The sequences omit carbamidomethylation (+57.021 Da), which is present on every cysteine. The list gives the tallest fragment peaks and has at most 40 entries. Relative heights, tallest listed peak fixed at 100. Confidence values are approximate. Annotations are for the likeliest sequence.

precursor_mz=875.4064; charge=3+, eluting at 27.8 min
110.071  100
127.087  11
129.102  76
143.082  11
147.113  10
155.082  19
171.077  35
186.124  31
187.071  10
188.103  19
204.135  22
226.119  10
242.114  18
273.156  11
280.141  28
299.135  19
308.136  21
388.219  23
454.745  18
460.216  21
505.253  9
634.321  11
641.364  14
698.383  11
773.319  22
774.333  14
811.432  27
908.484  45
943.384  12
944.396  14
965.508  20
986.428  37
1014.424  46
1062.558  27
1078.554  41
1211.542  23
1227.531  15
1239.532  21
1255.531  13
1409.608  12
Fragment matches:
110.071	imm H
127.087	PG-CO internal
129.102	y1-H2O+
143.082	P[Oxidation]G-CO internal
147.113	y1+
155.082	PG internal
171.077	P[Oxidation]G internal
186.124	y2-H2O+
187.071	GE internal
204.135	y2+
226.119	GAP internal
242.114	P[Oxidation]GA internal
273.156	y3-H2O+
299.135	GAP[Oxidation]G internal
308.136	GHP[Oxidation] internal
388.219	y4+
454.745	y10++
641.364	y7+
698.383	y8+
773.319	b8+
811.432	y9+
908.484	y10+
943.384	b10+
965.508	y11+
986.428	a11+
1014.424	b11+
1078.554	y12+
1227.531	a14+
1255.531	b14+
1409.608	b16+
Likeliest peptide: GDRGENGSP[Oxidation]GAP[Oxidation]GAPGHP[Oxidation]GPP[Oxidation]GPVGPSGK [40%]; alternatively GDRGENGSP[Oxidation]GAPGAP[Oxidation]GHP[Oxidation]GPP[Oxidation]GPVGPSGK [30%]; alternatively something unlisted [30%]
Localization is not certain.

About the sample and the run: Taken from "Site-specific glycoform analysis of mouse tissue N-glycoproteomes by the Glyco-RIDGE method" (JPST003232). Source species: Mus musculus. Conditions of this sample: material: stomach. Proteins were subjected to digestion with trypsin. For these measurements the instrument was LTQ Orbitrap Velos.